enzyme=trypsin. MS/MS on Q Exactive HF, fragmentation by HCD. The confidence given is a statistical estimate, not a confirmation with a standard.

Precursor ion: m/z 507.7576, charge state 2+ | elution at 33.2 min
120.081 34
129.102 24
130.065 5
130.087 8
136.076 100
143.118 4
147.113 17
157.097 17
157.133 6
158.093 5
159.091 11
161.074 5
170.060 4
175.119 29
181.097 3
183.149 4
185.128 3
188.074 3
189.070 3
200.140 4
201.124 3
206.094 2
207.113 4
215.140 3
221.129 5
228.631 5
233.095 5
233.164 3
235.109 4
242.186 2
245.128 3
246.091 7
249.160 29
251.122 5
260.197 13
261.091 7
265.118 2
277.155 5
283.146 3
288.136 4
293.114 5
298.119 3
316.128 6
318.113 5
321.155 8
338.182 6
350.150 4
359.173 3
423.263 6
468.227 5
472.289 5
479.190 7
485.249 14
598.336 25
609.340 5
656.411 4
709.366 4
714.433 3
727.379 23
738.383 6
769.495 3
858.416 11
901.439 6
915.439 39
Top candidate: VGMELFYR
Assignment confidence: almost certain
Modified residues: none; Calculated monoisotopic mass: 1013.5004 Da; Explained intensity: 61%
Peak labels:
- 136.076: Imm-Y
- 915.439: y7
- 120.081: Imm-F
- 175.119: y1
- 598.336: y4
- 129.102: a2
- 727.379: y5
- 157.097: b2
- 485.249: y3
- 858.416: y6
- 321.155: y2-NH3
- 261.091: internal ME
- 338.182: y2
- 158.093: y1-NH3
- 161.074: internal GM-CO
- 318.113: internal GME
- 233.095: internal ME-CO
- 468.227: y3-NH3
- 709.366: y5-H2O
- 288.136: b3
- 189.070: internal GM